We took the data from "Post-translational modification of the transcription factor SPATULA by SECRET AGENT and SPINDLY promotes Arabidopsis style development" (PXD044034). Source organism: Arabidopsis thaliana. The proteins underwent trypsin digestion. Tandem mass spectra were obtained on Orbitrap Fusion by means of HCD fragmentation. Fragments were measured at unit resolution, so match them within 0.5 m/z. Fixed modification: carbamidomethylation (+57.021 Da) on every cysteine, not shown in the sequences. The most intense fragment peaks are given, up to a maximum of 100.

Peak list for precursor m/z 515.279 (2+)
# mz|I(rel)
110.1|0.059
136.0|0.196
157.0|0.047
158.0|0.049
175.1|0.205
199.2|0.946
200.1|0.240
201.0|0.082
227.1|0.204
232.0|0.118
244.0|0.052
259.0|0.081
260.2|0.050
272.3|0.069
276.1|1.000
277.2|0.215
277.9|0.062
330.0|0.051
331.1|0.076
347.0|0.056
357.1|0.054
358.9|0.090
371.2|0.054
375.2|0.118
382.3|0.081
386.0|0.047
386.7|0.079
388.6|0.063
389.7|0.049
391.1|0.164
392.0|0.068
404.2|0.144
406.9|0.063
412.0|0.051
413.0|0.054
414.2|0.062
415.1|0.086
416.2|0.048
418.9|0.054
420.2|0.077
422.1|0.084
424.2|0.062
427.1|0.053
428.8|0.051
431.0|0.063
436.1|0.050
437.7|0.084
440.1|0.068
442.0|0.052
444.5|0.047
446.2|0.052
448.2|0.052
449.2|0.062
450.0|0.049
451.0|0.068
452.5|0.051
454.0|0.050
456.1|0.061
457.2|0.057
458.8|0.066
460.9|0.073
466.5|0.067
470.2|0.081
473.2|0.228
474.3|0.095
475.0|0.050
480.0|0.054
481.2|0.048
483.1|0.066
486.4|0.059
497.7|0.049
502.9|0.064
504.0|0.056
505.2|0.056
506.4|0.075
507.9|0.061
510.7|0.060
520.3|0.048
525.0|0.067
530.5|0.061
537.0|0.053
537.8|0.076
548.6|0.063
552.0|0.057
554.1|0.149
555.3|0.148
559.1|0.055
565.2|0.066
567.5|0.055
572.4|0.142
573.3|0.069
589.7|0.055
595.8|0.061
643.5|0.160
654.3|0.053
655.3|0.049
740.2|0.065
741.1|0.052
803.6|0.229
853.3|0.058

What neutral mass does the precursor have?
The expression (m/z − 1.00728) × 2 evaluates to 1028.543 Da.

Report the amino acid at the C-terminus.
Arginine (R)

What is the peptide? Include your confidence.
1. ILCAVPNSR (prob. 0.99)

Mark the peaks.
175.1 y1+
199.2 a2+
227.1 b2+
473.2 y4+
474.3 y4+ isotope
572.4 y5+
573.3 y5+ isotope
643.5 y6+
654.3 b6+
803.6 y7+

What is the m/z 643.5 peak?
The peak at m/z 643.5 is y6+: the last 6 residues (AVPNSR), charge 1+.

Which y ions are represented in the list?
y1, y4, y5, y6 and y7.

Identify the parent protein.
Probable UDP-N-acetylglucosamine--peptide N-acetylglucosaminyltransferase SPINDLY (SPY, Q96301), residues 677 to 685 (shared; other genes: 3).

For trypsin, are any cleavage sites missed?
None were missed.